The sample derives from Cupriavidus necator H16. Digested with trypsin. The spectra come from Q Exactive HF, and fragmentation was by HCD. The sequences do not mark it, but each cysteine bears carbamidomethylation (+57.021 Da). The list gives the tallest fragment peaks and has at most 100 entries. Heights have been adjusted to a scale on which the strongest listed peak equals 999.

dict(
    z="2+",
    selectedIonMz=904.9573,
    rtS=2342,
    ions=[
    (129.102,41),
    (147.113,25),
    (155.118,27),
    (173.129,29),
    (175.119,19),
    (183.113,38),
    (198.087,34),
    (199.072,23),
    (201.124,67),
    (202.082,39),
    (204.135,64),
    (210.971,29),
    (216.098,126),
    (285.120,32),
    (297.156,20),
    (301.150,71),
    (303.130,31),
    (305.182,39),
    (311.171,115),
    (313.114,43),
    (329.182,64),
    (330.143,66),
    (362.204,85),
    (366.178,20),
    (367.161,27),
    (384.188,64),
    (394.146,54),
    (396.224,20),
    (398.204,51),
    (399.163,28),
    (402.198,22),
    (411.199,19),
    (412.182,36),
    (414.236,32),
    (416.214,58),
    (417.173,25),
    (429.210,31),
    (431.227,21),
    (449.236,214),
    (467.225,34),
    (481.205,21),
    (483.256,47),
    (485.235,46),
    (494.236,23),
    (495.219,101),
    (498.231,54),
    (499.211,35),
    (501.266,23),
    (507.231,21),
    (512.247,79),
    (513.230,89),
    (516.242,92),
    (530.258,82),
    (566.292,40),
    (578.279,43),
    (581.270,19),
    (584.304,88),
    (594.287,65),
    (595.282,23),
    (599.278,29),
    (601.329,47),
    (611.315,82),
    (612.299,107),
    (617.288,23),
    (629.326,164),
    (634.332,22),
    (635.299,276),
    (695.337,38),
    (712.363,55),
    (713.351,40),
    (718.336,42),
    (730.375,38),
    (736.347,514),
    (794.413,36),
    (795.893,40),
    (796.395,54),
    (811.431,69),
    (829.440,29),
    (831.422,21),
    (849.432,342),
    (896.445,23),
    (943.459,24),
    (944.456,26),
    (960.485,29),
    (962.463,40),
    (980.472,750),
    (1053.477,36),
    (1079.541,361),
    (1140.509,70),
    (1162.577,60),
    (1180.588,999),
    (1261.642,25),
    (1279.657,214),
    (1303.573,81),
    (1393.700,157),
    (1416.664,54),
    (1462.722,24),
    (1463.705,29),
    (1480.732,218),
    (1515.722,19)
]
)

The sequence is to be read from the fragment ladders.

The neutral mass calculated from the precursor m/z 904.9573 and charge 2+ is 1807.900 Da.

y ions: C-terminus first, starting mass water plus a proton (19.018):
y1 147.113: +128.095 = K
y2 204.135: +57.022 = G
y3 305.182: +101.047 = T
y4 362.204: +57.022 = G
y5 449.236: +87.032 = S
y6 578.279: +129.043 = E
y7 635.299: +57.020 = G
y8 736.347: +101.048 = T
y9 849.432: +113.085 = L/I
y10 980.472: +131.040 = M
y11 1079.541: +99.069 = V
y12 1180.588: +101.047 = T
y13 1279.657: +99.069 = V
y14 1393.700: +114.043 = N
y15 1480.732: +87.032 = S
MH+ exceeds the last y ion by 328.18, corresponding to an unassigned stretch

b ladder (N-terminus first), start = proton (1.007):
b2 201.124: +200.117 = tentatively L/I + S, or T + V, order unknown
b3 329.182: +128.058 = Q
b4 416.214: +87.032 = S
b5 530.258: +114.044 = N
b6 629.326: +99.068 = V
b7 730.375: +101.049 = T
b8 829.440: +99.065 = V
b9 960.485: +131.045 = M

From these steps alone: [200.117 Da]QSNVTVMLTGESGTGK. L = Leu or Ile.

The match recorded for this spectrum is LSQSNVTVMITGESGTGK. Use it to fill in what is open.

200.117 = LS (calculated 200.116)
Its calculated mass is 1807.899 Da, and the precursor gives 1807.900.

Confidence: 0.99
Matched peaks: y1-18 at 129.102; y1 at 147.113; a2 at 173.129; b2-18 at 183.113; int. SQ-18 at 198.087; b2 at 201.124; int. SN at 202.082; y2 at 204.135; int. SQ at 216.098; int. SQS-18 at 285.120; int. SNV at 301.150; int. SQS at 303.130; y3 at 305.182; b3-18 at 311.171; b3 at 329.182; int. QSN at 330.143; y4 at 362.204; b4-18 at 398.204; int. SNVT at 402.198; int. NVTV at 414.236; b4 at 416.214; int. SQSN at 417.173; int. QSNV at 429.210; y5-18 at 431.227; y5 at 449.236; b5-18 at 512.247; b5-17 at 513.230; b5 at 530.258; y6 at 578.279; a6 at 601.329; b6-18 at 611.315; b6-17 at 612.299; y7-18 at 617.288; b6 at 629.326; y7 at 635.299; b7-18 at 712.363; b7-17 at 713.351; y8-18 at 718.336; b7 at 730.375; y8 at 736.347; y16-18^2 at 795.893; y16-18^2 13C at 796.395; b8-18 at 811.431; b8 at 829.440; y9-18 at 831.422; y9 at 849.432; prec-17^2 at 896.445; b9-17 at 943.459; b9-17 13C at 944.456; b9 at 960.485; y10-18 at 962.463; y10 at 980.472; y11 at 1079.541; y12-18 at 1162.577; y12 at 1180.588; y13-18 at 1261.642; y13 at 1279.657; y14 at 1393.700; y15-18 at 1462.722; y15-17 at 1463.705; y15 at 1480.732